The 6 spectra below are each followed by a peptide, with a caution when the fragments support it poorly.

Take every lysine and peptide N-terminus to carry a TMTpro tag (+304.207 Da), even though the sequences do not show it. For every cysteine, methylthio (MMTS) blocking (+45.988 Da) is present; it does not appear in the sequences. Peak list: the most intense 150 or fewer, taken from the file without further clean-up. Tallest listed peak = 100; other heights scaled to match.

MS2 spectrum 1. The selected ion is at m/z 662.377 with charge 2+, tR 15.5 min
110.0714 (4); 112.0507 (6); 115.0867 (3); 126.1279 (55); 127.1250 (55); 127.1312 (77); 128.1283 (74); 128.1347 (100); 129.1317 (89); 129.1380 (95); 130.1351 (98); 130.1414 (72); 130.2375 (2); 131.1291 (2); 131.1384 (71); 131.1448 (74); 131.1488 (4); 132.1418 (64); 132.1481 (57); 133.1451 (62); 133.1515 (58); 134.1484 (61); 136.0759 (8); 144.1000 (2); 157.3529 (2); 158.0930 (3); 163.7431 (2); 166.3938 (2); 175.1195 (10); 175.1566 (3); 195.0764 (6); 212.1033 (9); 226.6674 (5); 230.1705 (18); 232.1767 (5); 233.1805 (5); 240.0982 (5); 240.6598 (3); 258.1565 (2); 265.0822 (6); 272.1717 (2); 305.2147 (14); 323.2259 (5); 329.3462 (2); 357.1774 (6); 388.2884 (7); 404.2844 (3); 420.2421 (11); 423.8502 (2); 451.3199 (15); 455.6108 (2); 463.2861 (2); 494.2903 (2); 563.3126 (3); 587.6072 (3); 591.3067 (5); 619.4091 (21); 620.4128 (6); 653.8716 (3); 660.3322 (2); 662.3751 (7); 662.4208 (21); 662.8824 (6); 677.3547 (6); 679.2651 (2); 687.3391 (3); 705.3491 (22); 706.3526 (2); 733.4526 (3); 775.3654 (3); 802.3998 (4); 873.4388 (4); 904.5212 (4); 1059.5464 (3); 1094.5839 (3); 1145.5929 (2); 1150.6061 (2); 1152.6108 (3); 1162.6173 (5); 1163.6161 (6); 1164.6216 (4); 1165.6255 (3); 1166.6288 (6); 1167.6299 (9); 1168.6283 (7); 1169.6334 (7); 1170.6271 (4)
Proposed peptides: {"DGNNPAK": "95%"}
Ions assigned: tag reporter (126.1279), tag reporter (127.1250), tag reporter (127.1312), tag reporter (128.1283), tag reporter (128.1347), tag reporter (129.1317), tag reporter (129.1380), tag reporter (130.1351), tag reporter (130.1414), tag reporter (131.1384), tag reporter (131.1448), tag reporter (131.1488), tag reporter (132.1418), tag reporter (132.1481), tag reporter (133.1451), tag reporter (133.1515), tag reporter (134.1484), intact tag (305.2147), b1 (420.2421), y1 (451.3199), a3 (563.3126), b3 (591.3067), y3 (619.4091), y3 isotope (620.4128), p-NH3++ (653.8716), p++ (662.3751), p++ isotope (662.8824), a4 (677.3547), b4-H2O (687.3391), b4 (705.3491), b4 isotope (706.3526), y4 (733.4526), b5 (802.3998), b6 (873.4388), y6 (904.5212)

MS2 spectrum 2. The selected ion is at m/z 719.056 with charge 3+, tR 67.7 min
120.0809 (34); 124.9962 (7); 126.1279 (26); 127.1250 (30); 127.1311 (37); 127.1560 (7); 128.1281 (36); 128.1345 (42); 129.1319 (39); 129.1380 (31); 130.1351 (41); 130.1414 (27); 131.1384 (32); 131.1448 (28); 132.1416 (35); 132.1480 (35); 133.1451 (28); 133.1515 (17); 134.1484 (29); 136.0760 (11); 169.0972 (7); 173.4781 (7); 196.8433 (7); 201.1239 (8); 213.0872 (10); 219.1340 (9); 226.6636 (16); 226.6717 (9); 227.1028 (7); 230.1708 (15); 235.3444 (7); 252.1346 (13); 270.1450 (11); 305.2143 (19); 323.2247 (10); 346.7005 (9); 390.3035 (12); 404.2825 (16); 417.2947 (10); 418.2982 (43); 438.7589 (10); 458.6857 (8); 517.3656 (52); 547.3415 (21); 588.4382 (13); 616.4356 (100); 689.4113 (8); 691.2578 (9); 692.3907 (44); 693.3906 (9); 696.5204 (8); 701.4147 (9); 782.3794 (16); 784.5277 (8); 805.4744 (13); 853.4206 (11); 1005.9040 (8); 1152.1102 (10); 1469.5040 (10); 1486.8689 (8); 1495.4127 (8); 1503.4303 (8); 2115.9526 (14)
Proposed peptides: {"TTANLAVDVIASSFGQTR": "60%"}
Ions assigned: immonium F (120.0809), tag reporter (126.1279), tag reporter (127.1250), tag reporter (127.1311), tag reporter (128.1281), tag reporter (128.1345), tag reporter (129.1319), tag reporter (129.1380), tag reporter (130.1351), tag reporter (130.1414), tag reporter (131.1384), tag reporter (131.1448), tag reporter (132.1416), tag reporter (132.1480), tag reporter (133.1451), tag reporter (133.1515), tag reporter (134.1484), intact tag (305.2143), b4 (692.3907), b4 isotope (693.3906), y7 (782.3794), b5 (805.4744), y8 (853.4206)

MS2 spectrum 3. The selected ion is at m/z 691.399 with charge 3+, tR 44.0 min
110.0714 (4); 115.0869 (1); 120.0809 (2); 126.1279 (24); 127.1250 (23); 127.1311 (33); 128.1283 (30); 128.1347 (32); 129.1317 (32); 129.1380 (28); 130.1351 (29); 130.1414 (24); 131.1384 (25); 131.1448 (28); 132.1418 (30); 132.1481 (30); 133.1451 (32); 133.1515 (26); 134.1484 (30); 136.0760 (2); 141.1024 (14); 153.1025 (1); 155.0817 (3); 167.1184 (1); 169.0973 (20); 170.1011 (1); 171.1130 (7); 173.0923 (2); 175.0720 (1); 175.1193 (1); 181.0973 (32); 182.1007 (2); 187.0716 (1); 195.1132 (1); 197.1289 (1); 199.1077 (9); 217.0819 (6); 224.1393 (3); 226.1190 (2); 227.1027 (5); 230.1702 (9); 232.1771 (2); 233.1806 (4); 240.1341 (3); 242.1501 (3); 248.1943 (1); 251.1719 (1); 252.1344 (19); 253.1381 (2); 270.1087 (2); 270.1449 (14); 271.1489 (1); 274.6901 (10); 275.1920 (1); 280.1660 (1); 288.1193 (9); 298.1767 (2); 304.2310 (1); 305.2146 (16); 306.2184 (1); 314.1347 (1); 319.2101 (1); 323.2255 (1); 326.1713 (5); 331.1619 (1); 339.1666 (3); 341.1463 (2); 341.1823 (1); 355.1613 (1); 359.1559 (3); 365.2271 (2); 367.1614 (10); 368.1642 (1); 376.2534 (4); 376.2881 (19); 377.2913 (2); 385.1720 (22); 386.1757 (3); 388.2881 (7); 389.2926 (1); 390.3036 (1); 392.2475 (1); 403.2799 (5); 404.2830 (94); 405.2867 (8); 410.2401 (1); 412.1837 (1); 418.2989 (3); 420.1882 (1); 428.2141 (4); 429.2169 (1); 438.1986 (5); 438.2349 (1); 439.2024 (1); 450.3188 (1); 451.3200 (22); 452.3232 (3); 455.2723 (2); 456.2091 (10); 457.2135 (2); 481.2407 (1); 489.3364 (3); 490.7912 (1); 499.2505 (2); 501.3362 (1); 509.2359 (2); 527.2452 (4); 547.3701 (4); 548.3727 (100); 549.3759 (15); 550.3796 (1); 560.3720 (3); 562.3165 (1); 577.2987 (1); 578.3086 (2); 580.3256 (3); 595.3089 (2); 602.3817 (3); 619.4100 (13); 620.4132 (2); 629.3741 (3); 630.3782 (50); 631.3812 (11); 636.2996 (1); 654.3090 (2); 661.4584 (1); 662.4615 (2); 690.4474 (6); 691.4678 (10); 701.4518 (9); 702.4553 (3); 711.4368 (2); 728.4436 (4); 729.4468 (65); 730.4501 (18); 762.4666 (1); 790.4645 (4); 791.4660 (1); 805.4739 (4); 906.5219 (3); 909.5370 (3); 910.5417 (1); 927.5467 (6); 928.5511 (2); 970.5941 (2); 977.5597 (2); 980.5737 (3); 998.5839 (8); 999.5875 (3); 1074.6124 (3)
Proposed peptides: {"VPEVPTAPATDAAPK": "99%"}
Ions assigned: tag reporter (126.1279), tag reporter (127.1250), tag reporter (127.1311), tag reporter (128.1283), tag reporter (128.1347), tag reporter (129.1317), tag reporter (129.1380), tag reporter (130.1351), tag reporter (130.1414), tag reporter (131.1384), tag reporter (131.1448), tag reporter (132.1418), tag reporter (132.1481), tag reporter (133.1451), tag reporter (133.1515), tag reporter (134.1484), internal AP-CO (141.1024), internal TA-H2O (155.0817), internal AP (169.0973), internal AP isotope (170.1011), internal PT-CO (171.1130), internal TA (173.0923), internal PT-H2O (181.0973), internal PT-H2O isotope (182.1007), internal DA (187.0716), internal VP (197.1289), internal PT (199.1077), internal TD (217.0819), internal PE (227.1027), internal APA (240.1341), internal PTA-H2O (252.1344), internal PTA-H2O isotope (253.1381), internal ATD-H2O (270.1087), internal PTA (270.1449), internal PTA isotope (271.1489), y2++ (274.6901), y2++ isotope (275.1920), internal VPT-H2O (280.1660), internal ATD (288.1193), internal VPT (298.1767), intact tag (305.2146), intact tag isotope (306.2184), internal PEV (326.1713), internal TAPA (341.1823), internal DAAP (355.1613), internal ATDA (359.1559), a1 (376.2881), a1 isotope (377.2913), internal PATD (385.1720), internal PATD isotope (386.1757), b1 (404.2830), b1 isotope (405.2867), internal PTAPA (438.2349), y1 (451.3200), y1 isotope (452.3232), internal PATDA (456.2091), internal PATDA isotope (457.2135), b2 (501.3362), internal PATDAA (527.2452), y2 (548.3727), y2 isotope (549.3759), y2 2nd isotope (550.3796), internal PEVPTA (595.3089), a3 (602.3817), y3 (619.4100), y3 isotope (620.4132), b3 (630.3782), b3 isotope (631.3812), a4 (701.4518), a4 isotope (702.4553), b4-H2O (711.4368), b4 (729.4468), b4 isotope (730.4501), y5 (805.4739), y6 (906.5219), b6-H2O (909.5370), b6-H2O isotope (910.5417), b6 (927.5467), b6 isotope (928.5511), a7 (970.5941), y7 (977.5597), b7-H2O (980.5737), b7 (998.5839), b7 isotope (999.5875), y8 (1074.6124)

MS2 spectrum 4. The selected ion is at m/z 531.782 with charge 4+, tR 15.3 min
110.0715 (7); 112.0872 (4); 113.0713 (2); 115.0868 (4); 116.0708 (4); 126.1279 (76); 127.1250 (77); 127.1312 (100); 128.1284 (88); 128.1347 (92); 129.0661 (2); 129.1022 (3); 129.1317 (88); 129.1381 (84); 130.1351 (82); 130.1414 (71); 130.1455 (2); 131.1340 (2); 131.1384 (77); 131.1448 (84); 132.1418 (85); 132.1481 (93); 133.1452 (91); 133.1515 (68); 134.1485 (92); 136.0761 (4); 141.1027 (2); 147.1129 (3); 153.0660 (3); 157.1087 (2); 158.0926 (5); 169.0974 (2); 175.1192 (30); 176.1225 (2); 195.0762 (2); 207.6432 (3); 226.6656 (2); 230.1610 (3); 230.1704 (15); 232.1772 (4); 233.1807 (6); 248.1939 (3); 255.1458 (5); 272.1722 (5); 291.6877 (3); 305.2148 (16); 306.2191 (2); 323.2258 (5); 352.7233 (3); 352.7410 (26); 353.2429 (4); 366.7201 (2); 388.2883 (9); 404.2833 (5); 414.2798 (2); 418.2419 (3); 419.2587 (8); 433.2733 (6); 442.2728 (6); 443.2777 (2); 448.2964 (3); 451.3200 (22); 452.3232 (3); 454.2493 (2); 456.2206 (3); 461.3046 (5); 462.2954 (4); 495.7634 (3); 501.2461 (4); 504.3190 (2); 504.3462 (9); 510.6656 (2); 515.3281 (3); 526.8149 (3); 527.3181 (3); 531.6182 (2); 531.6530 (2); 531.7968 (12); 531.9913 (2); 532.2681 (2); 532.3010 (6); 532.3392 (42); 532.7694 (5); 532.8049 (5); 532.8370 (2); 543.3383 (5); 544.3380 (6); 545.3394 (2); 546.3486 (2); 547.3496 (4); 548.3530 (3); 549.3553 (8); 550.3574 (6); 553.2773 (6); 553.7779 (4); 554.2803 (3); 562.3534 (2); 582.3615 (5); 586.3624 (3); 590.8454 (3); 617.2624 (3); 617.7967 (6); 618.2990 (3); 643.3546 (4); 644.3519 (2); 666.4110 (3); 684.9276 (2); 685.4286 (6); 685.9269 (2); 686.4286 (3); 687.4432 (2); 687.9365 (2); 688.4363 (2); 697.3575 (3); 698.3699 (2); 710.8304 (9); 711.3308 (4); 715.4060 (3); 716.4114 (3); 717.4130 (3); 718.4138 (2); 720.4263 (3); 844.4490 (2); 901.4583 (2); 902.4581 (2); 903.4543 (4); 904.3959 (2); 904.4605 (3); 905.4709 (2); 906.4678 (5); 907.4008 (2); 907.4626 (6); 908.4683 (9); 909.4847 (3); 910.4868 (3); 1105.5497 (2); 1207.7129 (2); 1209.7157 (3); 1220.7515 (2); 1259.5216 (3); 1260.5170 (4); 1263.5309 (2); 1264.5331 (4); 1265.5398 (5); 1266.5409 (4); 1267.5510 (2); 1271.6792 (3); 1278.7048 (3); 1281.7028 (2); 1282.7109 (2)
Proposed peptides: {"RAAEEEDEADPKR": "99%"}
Ions assigned: immonium R-NH3 (112.0872), tag reporter (126.1279), tag reporter (127.1250), tag reporter (127.1312), tag reporter (128.1284), tag reporter (128.1347), tag reporter (129.1317), tag reporter (129.1381), tag reporter (130.1351), tag reporter (130.1414), tag reporter (130.1455), tag reporter (131.1340), tag reporter (131.1384), tag reporter (131.1448), tag reporter (132.1418), tag reporter (132.1481), tag reporter (133.1452), tag reporter (133.1515), tag reporter (134.1485), y1-H2O (157.1087), y1-NH3 (158.0926), y1 (175.1192), y1 isotope (176.1225), intact tag (305.2148), intact tag isotope (306.2191), y3++ (352.7410), y3++ isotope (353.2429), b4++ (366.7201), b6++ (495.7634), b2-NH3 (515.3281), b7++ (553.2773), b7++ isotope (553.7779), b7++ 2nd isotope (554.2803), b3-NH3 (586.3624), b8++ (617.7967), b8++ isotope (618.2990), y3-NH3 (687.4432), b10++ (710.8304), b10++ isotope (711.3308), b4-NH3 (715.4060), b5-NH3 (844.4490), b7 (1105.5497)

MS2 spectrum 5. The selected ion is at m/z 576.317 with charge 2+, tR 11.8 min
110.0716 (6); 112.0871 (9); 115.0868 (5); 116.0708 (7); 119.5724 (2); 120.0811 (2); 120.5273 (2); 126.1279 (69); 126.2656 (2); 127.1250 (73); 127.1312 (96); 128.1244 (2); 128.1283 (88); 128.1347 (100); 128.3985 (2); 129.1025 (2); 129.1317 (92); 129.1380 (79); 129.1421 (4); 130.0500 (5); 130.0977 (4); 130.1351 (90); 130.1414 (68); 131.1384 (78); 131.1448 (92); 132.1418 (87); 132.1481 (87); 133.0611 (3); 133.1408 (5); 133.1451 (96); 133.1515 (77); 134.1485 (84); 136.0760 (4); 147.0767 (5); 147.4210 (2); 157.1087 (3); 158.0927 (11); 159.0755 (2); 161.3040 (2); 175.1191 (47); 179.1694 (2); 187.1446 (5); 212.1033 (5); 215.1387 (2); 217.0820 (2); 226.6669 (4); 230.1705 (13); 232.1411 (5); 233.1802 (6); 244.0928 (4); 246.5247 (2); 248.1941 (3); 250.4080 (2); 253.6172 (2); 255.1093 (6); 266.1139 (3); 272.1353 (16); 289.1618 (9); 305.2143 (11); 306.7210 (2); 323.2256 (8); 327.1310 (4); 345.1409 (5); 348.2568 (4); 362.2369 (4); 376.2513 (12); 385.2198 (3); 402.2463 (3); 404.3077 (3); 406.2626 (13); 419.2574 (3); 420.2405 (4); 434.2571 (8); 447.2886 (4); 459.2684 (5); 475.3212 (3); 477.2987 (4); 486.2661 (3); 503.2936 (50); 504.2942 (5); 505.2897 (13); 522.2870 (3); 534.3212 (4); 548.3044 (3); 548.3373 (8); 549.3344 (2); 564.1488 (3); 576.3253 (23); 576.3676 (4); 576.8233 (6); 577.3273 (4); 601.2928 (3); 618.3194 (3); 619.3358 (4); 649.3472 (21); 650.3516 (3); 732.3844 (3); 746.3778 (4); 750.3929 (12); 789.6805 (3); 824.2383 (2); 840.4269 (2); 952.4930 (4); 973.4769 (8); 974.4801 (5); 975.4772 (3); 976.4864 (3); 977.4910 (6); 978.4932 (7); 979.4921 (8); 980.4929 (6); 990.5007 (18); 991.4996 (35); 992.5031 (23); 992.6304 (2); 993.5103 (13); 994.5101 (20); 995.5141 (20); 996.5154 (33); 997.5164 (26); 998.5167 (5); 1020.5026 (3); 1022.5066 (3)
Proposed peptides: {"TQDTINR": "99%"}
Ions assigned: immonium R-NH3 (112.0871), tag reporter (126.1279), tag reporter (127.1250), tag reporter (127.1312), tag reporter (128.1244), tag reporter (128.1283), tag reporter (128.1347), tag reporter (129.1317), tag reporter (129.1380), tag reporter (129.1421), tag reporter (130.1351), tag reporter (130.1414), tag reporter (131.1384), tag reporter (131.1448), tag reporter (132.1418), tag reporter (132.1481), tag reporter (133.1408), tag reporter (133.1451), tag reporter (133.1515), tag reporter (134.1485), y1-H2O (157.1087), y1-NH3 (158.0927), y1 (175.1191), y2-NH3 (272.1353), y2 (289.1618), intact tag (305.2143), internal QDT-H2O (327.1310), internal QDT (345.1409), y3-NH3 (385.2198), y3 (402.2463), b1 (406.2626), y4-NH3 (486.2661), y4 (503.2936), y4 isotope (504.2942), b2 (534.3212), y5-NH3 (601.2928), y5 (618.3194), b3 (649.3472), b3 isotope (650.3516), b4-H2O (732.3844), y6 (746.3778), b4 (750.3929)

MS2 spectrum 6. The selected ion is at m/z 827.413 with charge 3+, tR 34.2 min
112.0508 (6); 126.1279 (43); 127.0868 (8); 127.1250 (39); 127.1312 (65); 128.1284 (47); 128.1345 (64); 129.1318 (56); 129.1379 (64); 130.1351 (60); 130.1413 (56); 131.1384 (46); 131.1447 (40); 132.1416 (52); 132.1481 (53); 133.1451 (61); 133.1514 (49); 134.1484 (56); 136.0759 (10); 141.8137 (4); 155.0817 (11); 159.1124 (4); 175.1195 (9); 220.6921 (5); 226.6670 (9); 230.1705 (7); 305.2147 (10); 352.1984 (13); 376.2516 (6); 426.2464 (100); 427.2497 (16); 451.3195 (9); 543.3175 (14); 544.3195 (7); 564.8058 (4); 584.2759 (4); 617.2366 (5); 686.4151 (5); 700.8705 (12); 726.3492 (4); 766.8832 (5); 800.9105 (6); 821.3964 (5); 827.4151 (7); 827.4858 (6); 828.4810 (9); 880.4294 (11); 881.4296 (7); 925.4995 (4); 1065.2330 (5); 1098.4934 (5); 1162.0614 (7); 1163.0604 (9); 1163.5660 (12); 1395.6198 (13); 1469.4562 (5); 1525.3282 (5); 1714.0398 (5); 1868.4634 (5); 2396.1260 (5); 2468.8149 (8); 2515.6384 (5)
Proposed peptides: {"LRELGPDGEEAEGPGAGDGPPR": "90%"}
Ions assigned: tag reporter (126.1279), internal GP-CO (127.0868), tag reporter (127.1250), tag reporter (127.1312), tag reporter (128.1284), tag reporter (128.1345), tag reporter (129.1318), tag reporter (129.1379), tag reporter (130.1351), tag reporter (130.1413), tag reporter (131.1384), tag reporter (131.1447), tag reporter (132.1416), tag reporter (132.1481), tag reporter (133.1451), tag reporter (133.1514), tag reporter (134.1484), internal GP (155.0817), y1 (175.1195), intact tag (305.2147), y3-NH3 (352.1984), y4 (426.2464), y4 isotope (427.2497), b7++ (543.3175), b3-NH3 (686.4151), b10++ (700.8705), y8 (726.3492), b12++ (800.9105), p+++ (827.4151), y10 (880.4294), y10 isotope (881.4296), y15 (1395.6198)

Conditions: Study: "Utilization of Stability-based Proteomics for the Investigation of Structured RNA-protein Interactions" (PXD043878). Derived from Homo sapiens. Sample details: strain: LNCaP; material: nuclear lysate. For digestion, trypsin was used. Spectra were recorded on Orbitrap Exploris 480 using HCD fragmentation.